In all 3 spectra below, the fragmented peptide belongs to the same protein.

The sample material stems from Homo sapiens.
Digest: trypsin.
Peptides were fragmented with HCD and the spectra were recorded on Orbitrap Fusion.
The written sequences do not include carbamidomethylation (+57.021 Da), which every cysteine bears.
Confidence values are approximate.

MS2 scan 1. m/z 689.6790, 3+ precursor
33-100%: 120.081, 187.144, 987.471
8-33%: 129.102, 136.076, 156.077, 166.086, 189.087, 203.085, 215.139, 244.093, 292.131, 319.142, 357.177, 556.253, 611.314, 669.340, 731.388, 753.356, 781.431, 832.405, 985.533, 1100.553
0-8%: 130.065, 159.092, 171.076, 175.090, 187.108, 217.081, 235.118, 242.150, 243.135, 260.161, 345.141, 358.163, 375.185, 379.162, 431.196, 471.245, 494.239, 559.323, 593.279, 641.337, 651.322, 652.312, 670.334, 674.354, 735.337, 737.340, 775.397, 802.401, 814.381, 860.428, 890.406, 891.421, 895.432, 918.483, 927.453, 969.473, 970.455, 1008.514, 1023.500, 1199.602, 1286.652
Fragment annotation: 156.077 = y1, 319.142 = y2, 652.312 = y5, 753.356 = y6, 987.471 = y8, 494.239 = y8²⁺, 1100.553 = y9, 1286.652 = y11, 215.139 = b2, 187.144 = a2, 171.076 = int. ST-H2O, 187.108 = int. SV, 189.087 = int. ST, 235.118 = int. PH, 292.131 = int. SGF, 375.185 = int. STSV, 379.162 = int. SGFS, 556.253 = int. PHTGY, 669.340 = int. PHTGYI, 120.081 = imm(F), 136.076 = imm(Y)
Likeliest peptide: TLSGFSSTSVLPHTGYIYH
Chance of being right: 0.99

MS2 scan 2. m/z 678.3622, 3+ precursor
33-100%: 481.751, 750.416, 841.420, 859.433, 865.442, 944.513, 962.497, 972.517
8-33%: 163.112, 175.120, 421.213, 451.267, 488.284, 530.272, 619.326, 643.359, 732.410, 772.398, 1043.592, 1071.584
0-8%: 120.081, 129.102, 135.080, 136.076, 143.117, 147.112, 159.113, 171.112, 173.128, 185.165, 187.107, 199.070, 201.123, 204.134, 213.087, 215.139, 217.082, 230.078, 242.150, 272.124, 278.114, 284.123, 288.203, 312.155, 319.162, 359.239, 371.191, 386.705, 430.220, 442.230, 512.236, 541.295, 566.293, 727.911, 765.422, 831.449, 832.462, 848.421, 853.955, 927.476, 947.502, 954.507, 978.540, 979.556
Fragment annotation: 175.120 = y1, 288.203 = y2, 451.267 = y3, 566.293 = y4, 750.416 = y6, 865.442 = y7, 962.497 = y8, 481.751 = y8²⁺, 530.272 = b4, 643.359 = b5, 772.398 = b6, 386.705 = b6²⁺, 859.433 = b7, 430.220 = b7²⁺, 972.517 = b8, 1071.584 = b9, 732.410 = y6-H2O, 848.421 = y7-NH3, 841.420 = b7-H2O, 421.213 = b7-H2O²⁺, 954.507 = b8-H2O, 1043.592 = a9, 173.128 = int. SL-CO, 199.070 = int. ES-H2O, 201.123 = int. SL, 213.087 = int. PN(deam), 217.082 = int. ES, 284.123 = int. PN(deam)A, 312.155 = int. VPN(deam), 512.236 = int. PN(deam)ALD, 120.081 = imm(F), 136.076 = imm(Y)
Likeliest peptide: RFPELESLVPN(deam)ALDYIR
Chance of being right: 0.99

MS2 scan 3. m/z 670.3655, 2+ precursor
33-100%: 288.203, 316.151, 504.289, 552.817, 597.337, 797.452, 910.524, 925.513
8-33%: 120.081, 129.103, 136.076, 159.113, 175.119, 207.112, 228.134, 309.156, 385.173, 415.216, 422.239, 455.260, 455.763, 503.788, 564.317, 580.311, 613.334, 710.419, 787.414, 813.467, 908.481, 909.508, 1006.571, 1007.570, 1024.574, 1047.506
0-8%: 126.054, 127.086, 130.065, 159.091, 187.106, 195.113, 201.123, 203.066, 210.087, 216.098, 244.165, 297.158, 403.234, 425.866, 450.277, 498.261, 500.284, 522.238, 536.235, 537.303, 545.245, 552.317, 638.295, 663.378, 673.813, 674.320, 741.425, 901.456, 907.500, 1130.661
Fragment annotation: 175.119 = y1, 288.203 = y2, 403.234 = y3, 500.284 = y4, 597.337 = y5, 710.419 = y6, 797.452 = y7, 925.513 = y8, 1024.574 = y9, 203.066 = b2, 316.151 = b3, 415.216 = b4, 580.311 = y5-NH3, 907.500 = y8-H2O, 908.481 = y8-NH3, 1006.571 = y9-H2O, 503.788 = y9-H2O²⁺, 195.113 = int. PP, 201.123 = int. SL, 216.098 = int. QS, 228.134 = int. VQ
Likeliest peptide: SDIVQSLPPDLR
Chance of being right: 0.99

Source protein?
U4/U6 small nuclear ribonucleoprotein Prp31 (PRPF31, Q8WWY3).

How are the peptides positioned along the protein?
RFPELESLVPNALDYIR (121-137), TLSGFSSTSVLPHTGYIYH (258-276), SDIVQSLPPDLR (277-288).

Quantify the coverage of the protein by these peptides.
The sequence coverage is 48 of 499 residues, equal to 10%.